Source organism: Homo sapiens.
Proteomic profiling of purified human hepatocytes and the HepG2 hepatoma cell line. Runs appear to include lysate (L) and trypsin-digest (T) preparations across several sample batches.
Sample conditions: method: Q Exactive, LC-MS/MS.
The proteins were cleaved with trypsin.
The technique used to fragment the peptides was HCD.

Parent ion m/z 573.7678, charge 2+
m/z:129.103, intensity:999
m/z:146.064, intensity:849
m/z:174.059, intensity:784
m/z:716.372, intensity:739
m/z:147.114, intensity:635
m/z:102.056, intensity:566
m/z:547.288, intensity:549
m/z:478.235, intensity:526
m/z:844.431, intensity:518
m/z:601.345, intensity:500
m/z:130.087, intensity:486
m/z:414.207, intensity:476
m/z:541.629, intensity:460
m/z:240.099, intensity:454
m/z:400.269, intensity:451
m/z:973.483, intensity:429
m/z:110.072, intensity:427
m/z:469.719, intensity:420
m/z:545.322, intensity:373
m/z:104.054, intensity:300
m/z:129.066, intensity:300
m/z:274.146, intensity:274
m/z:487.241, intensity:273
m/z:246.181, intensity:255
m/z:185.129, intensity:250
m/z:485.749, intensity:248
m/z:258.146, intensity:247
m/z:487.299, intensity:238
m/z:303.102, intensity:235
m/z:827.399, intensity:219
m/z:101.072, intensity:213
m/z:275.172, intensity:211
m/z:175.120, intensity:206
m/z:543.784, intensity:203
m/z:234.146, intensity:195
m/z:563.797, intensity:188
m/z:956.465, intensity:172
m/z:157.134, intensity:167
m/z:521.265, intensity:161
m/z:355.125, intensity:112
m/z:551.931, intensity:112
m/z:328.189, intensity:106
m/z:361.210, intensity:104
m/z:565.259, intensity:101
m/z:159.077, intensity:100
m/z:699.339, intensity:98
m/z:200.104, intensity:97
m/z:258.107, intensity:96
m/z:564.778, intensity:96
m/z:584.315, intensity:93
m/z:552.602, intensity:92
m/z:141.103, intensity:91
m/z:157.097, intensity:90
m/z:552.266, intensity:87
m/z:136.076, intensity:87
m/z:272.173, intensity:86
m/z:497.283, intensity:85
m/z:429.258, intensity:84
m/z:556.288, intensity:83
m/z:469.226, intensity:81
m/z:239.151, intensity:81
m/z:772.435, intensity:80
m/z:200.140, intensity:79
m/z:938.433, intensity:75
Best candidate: [Acetyl]-MEQDNSPRK
How sure: confident
Also possible: nothing close
Theoretical neutral mass: 1145.5135 Da | Matched intensity: 59% | Bond coverage: 7 of 8 | Protein match: Protein phosphatase 1 regulatory subunit 1A (PPP1R1A, Q13522) | Position in protein: 1-9 | Precursor neutral mass: 1145.521 Da
Assigned peaks: 101.072 = imm Q | 102.056 = imm E | 104.054 = imm M | 129.103 = y1-H2O | 130.087 = y1-NH3 | 146.064 = a1 | 147.114 = y1 | 174.059 = b1 | 240.099 = internal EQ-H2O | 258.107 = internal EQ | 303.102 = b2 | 400.269 = y3 | 414.207 = y7-NH3 2+ | 478.235 = y8-H2O 2+ | 487.241 = y8 2+ | 487.299 = y4 | 565.259 = parent-NH3 2+ | 584.315 = y5-NH3 | 601.345 = y5 | 699.339 = y6-NH3 | 716.372 = y6 | 827.399 = y7-NH3 | 844.431 = y7 | 973.483 = y8